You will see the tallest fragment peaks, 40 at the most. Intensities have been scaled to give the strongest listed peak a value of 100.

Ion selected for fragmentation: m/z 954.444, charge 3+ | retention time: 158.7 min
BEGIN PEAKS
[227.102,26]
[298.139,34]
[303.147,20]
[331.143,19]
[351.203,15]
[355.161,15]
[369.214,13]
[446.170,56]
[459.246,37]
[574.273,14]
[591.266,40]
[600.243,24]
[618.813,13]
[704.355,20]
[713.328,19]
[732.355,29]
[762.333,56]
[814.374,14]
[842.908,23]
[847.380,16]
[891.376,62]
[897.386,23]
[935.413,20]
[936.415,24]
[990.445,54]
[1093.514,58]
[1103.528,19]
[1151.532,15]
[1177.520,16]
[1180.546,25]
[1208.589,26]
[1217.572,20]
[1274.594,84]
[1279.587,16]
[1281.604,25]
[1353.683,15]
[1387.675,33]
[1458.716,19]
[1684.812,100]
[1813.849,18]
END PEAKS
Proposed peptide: [Carbamidomethyl]-IC[Carbamidomethyl]DPGLTSFEPEALGNLVEGMDFHR [very likely, 90%]
Mods: carbamidomethylation on the N-terminus and carbamidomethylation on C2
Explained intensity: 63%
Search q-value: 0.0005
Stretches of unproven order: I1-C2, P4-G5, S8-F9, P11-E12, L14-G15, G20-M21, F23-R25
Annotation: 1684.81 -> y15, 891.38 -> y7, 446.17 -> b3, 762.33 -> y6, 990.45 -> y8, 459.25 -> y3, 298.14 -> int PEA, 1387.68 -> y12, 227.10 -> int EP, 1208.59 -> y22²⁺, 600.24 -> b5, 842.91 -> y15²⁺, 1217.57 -> y10, 303.15 -> a2, 713.33 -> b6, 331.14 -> b2, 1458.72 -> y13, 1103.53 -> y9, 1813.85 -> y16, 1177.52 -> b10, 1151.53 -> y21-NH3²⁺, 574.27 -> y4, 814.37 -> b7, 369.21 -> int PGLT

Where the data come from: Organism of origin: Mus musculus. Conditions of this sample: genotype: wild type. Protease: trypsin. Spectra from Q Exactive Plus, fragmentation method HCD.